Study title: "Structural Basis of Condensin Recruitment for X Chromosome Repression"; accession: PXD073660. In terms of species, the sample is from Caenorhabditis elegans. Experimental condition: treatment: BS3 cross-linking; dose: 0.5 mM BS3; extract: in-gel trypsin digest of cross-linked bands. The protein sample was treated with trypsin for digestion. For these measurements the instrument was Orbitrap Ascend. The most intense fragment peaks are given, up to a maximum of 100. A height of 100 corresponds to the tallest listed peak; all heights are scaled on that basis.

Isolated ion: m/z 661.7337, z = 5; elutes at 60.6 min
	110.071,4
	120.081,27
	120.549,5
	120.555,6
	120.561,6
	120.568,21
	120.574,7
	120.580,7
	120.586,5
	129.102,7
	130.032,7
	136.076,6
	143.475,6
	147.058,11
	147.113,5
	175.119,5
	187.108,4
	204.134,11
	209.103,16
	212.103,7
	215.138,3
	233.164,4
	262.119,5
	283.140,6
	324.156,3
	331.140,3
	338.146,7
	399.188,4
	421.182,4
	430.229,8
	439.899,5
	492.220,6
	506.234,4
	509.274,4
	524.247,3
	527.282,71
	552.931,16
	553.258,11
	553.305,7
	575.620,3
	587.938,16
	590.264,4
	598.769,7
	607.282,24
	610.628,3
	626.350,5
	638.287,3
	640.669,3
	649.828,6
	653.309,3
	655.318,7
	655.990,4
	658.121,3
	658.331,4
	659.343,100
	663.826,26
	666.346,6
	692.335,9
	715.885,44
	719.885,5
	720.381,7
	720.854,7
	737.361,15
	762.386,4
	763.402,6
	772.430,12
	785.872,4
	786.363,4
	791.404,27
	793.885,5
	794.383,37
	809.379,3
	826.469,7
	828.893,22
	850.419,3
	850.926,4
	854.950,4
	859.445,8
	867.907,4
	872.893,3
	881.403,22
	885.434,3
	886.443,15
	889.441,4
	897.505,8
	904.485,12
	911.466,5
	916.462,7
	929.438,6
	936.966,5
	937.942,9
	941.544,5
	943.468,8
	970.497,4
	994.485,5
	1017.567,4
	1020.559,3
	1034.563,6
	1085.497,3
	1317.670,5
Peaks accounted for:
y13^2	659.343
y5	527.282
y14^2	715.885
b14^2	794.383
imm(F)	120.081
b12^2	663.826
b11^2	607.282
b8	881.403
b15^3	587.938
b2	209.103
b13^2	737.361
y15^2	772.430
y2	204.134
b16^2	937.942
y9	897.505
y4	430.229
y16^2	859.445
b3	338.146
y17^2	916.462
y11^2	553.305
b11-NH3^2	598.769
b12-NH3^2	655.318
y1-H2O	129.102
y8	826.469
int. PDAHA	492.220
y10	1034.563
b16-NH3^2	929.438
y13	1317.670
y6	626.350
y13^3	439.899
y1	147.113
b17^2	994.485
int. FN	262.119
y16-NH3^2	850.926
parent-NH3^5	658.331
imm(H)	110.071
int. PDAH	421.182
b14-NH3^2	785.872
b5-H2O	506.234
y2-NH3	187.108
y5-H2O	509.274
b6	638.287
b15-NH3^2	872.893
b5	524.247
b10	1085.497
int. PPE	324.156
Sequence: AHESVNKDFGQIFNC(+71.04)LLPDAHASLVPPEGK (fairly high, 90%)
PTMs: propionamide on C15; Monoisotopic mass: 3303.6346 Da; Precursor mass error: -0.8 ppm; Intensity explained: 62%; Backbone bonds with an ion: 22 of 29; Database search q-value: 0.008; From protein: Mitotic chromosome and X-chromosome-associated protein mix-1 (mix-1, Q09591); Order not shown by the fragments: A1-H2, S4-V5, K7-D8, F9-G10, P18-D19, S23-L24, P27-E28